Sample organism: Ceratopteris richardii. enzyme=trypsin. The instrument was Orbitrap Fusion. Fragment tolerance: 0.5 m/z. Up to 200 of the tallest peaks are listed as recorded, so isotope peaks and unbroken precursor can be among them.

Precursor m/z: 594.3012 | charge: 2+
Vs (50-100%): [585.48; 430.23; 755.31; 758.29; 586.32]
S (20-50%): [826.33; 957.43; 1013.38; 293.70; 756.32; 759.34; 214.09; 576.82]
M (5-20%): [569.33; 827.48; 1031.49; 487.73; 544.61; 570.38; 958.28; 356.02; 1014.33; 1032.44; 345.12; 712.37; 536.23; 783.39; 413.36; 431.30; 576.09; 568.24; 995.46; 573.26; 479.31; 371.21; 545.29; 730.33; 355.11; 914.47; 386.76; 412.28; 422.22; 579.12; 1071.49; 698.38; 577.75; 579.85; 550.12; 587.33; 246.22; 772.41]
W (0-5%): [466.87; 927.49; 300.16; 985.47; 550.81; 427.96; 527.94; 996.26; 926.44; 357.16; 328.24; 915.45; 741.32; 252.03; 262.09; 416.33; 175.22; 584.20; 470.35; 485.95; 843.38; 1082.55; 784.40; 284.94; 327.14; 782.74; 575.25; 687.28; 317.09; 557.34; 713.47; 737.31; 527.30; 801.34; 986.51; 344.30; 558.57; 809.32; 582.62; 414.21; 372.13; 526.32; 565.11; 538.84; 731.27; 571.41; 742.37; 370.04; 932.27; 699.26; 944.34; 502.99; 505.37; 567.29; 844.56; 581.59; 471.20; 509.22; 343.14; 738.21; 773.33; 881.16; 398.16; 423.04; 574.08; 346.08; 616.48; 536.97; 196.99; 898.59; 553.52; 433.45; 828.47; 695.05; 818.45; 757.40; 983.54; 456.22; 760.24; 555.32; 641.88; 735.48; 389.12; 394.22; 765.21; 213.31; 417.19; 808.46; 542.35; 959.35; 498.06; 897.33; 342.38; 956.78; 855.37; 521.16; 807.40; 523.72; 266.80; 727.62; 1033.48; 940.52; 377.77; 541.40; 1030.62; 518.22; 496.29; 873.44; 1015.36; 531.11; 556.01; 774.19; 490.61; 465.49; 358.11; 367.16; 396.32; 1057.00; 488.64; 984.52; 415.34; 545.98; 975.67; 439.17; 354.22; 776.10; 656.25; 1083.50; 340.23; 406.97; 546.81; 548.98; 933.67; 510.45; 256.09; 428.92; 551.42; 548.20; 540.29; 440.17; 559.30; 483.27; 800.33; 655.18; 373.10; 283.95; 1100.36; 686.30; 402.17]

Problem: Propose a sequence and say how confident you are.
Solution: VNMAGERPASR
Confidence: 99%

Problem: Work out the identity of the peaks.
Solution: 585.48: precursor-H2O++; 430.23: y(4)+; 755.31: y(7)-NH3+; 758.29: b(7)+; 586.32: y(5)+; 957.43: y(9)-NH3+; 1013.38: b(10)+; 293.70: y(5)++; 756.32: y(7)-NH3+ iso1; 759.34: b(7)+ iso1; 214.09: b(2)+; 569.33: y(5)-NH3+; 487.73: y(9)++; 958.28: y(9)-NH3+ iso1; 1014.33: b(10)+ iso1; 345.12: b(3)+; 431.30: y(4)+ iso1; 568.24: y(5)-H2O+; 995.46: b(10)-H2O+; 730.33: a(7)+; 1071.49: y(10)-NH3+; 587.33: y(5)+ iso1; 772.41: y(7)+; 985.47: a(10)+; 996.26: b(10)-H2O+ iso1; 926.44: b(9)+; 741.32: b(7)-NH3+; 262.09: y(2)+; 175.22: y(1)+; 584.20: b(6)-H2O+; 843.38: y(8)+; 327.14: b(3)-H2O+; 317.09: a(3)+; 742.37: b(7)-NH3+ iso1; 844.56: y(8)+ iso1; 773.33: y(7)+ iso1

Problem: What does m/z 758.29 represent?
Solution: m/z 758.29 is identified as b(7)+, representing the first 7 residues (VNMAGER), charge 1+.

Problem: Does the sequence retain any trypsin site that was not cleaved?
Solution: None present.

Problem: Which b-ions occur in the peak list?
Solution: b2, b3, b7, b9 and b10.

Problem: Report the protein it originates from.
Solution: RRM domain-containing protein (KP509_38G067800, A0A8T2Q5J2), residues 282 to 292.